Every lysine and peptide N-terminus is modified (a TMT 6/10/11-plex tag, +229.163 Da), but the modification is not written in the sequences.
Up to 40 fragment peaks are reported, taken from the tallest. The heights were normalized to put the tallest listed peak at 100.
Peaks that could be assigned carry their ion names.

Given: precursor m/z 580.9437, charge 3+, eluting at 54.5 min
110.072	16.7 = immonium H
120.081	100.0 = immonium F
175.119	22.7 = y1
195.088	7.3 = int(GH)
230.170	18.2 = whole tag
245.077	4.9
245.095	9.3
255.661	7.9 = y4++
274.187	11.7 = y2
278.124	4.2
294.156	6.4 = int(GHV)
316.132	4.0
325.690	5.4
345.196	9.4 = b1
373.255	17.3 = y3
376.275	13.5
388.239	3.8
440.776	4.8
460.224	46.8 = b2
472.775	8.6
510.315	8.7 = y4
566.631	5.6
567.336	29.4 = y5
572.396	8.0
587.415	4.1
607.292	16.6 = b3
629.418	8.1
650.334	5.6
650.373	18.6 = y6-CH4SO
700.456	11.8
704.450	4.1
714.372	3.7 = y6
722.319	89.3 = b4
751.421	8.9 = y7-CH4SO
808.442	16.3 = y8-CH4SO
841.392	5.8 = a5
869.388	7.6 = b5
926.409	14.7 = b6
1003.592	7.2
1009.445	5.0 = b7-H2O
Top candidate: DDFDFGTM[Oxidation]GHVVR
ID confidence: very strong, 99%
Could also be: -
PTMs: oxidation on M8 | Chemical formula: C73[13C]4H114N19[15N]O24S | Calculated monoisotopic mass: 1739.8140 Da | Precursor error: -2.7 ppm | Share of listed intensity explained: 81% | Observed mass: 1739.809 Da | Order not shown by the fragments: none

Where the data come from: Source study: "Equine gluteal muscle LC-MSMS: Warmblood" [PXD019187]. The biological material was derived from Equus caballus. Digestion of the proteins employed trypsin. Data acquired on Q Exactive HF.